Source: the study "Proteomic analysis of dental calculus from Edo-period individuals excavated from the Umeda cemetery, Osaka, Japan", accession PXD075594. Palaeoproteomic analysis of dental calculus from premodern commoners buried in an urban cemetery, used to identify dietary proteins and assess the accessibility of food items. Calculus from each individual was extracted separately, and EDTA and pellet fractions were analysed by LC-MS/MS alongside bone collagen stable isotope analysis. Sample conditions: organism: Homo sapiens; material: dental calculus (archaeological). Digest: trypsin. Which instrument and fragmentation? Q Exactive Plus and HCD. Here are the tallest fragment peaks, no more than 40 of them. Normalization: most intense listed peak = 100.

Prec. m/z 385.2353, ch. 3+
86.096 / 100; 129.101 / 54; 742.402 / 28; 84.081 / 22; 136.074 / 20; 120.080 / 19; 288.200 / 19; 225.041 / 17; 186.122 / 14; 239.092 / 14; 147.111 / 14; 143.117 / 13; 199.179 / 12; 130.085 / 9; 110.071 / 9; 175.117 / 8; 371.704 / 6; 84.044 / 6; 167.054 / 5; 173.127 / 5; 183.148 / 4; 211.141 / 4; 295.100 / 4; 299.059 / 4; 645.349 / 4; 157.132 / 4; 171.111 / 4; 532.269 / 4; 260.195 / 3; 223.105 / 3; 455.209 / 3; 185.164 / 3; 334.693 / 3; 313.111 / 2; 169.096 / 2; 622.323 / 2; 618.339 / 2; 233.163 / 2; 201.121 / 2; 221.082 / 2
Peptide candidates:
  ILGKPLEDIR 98%
Mods: none | Chemical formula: C52H92N14O15 | Mass error: -2.2 ppm | Bonds covered: 5 of 9 | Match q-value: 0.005 | Precursor neutral mass: 1152.684 Da
Labelled peaks: y1 +R (175.12), y2 +I (288.20), y4 +ED (532.27), y5 +L (645.35), y6 +P (742.40), y6++ (371.70), a2 (199.18), PLED internal (455.21), E-H2O immonium (84.04), K-NH3 immonium (84.08), L/I immonium (86.10)